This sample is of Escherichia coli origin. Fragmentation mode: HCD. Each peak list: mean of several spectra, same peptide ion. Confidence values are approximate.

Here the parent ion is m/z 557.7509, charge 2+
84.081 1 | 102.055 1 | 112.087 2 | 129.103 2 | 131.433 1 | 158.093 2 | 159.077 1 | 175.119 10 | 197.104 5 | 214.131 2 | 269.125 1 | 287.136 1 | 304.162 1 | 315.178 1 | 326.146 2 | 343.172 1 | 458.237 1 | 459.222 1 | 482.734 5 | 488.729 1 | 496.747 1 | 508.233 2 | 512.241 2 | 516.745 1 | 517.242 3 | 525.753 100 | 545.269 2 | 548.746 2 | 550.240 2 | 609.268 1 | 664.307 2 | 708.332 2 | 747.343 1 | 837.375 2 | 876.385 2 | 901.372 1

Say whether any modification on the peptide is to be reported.
Yes, the following: oxidation on M7.

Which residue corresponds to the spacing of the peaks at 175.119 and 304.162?
The separation is 129.043, consistent with glutamate (E) at residue mass 129.043.

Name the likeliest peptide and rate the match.
GREYSAM[Oxidation]ER
Est. probability: 99%
Alternatives: none in contention

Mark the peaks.
175.119 y1; 304.162 y2; 609.268 y5; 901.372 y7; 214.131 b2; 343.172 b3; 664.307 b6; 158.093 y1-17; 287.136 y2-17; 458.237 y4-64; 545.269 y5-64; 708.332 y6-64; 837.375 y7-64; 197.104 b2-17; 326.146 b3-17; 747.343 b7-64; 876.385 b8-64; 315.178 a3; 525.753 prec-64(2+); 548.746 prec-18(2+); 102.055 Imm-E; 112.087 Imm-R-17

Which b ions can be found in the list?
b2, b3 and b6.

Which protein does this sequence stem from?
DNA-binding dual transcriptional regulator OmpR (ompR, P0AA16), residues 191 to 199.

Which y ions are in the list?
y1, y2, y5 and y7.

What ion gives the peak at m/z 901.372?
You are looking at y7 at m/z 901.372, which corresponds to the last 7 residues (EYSAMER), charge 1+.